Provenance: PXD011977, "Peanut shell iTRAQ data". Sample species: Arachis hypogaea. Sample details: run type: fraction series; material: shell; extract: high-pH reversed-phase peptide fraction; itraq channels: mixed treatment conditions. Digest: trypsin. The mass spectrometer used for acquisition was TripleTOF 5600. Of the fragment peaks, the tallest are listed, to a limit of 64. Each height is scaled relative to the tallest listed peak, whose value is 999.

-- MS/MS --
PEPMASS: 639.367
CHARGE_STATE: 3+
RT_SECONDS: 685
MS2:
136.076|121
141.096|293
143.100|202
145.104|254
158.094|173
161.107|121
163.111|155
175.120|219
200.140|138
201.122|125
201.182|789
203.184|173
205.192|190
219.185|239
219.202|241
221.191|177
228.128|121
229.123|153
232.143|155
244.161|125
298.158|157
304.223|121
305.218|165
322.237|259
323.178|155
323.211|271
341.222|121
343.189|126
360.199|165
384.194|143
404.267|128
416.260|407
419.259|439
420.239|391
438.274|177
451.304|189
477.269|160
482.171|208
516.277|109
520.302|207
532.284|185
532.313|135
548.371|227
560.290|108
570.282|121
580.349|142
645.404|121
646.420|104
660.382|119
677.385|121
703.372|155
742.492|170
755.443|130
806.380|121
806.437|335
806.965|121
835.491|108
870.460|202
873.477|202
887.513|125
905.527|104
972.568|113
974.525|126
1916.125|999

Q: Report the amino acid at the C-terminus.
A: K, that is, lysine.

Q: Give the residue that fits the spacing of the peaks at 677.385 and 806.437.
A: Between the peaks lies a gap of 129.052, matching glutamate (E), for which the residue mass is 129.043.

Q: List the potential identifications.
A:
#1 [+304.2054]-DGTVEVLRPPPK[+304.2054] - firm, 99%

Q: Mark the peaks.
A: 451.304 y1+, 548.371 y2+, 645.404 y3+, 323.211 y3++, 742.492 y4+, 420.239 b1+, 477.269 b2+, 677.385 b4+, 806.437 b5+, 560.290 b3-H2O+, 887.513 b6-H2O+, 1916.125 precursor+, 305.218 whole tag

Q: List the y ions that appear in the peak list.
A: y1, y2, y3 and y4.

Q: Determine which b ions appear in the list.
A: b1, b2, b4 and b5.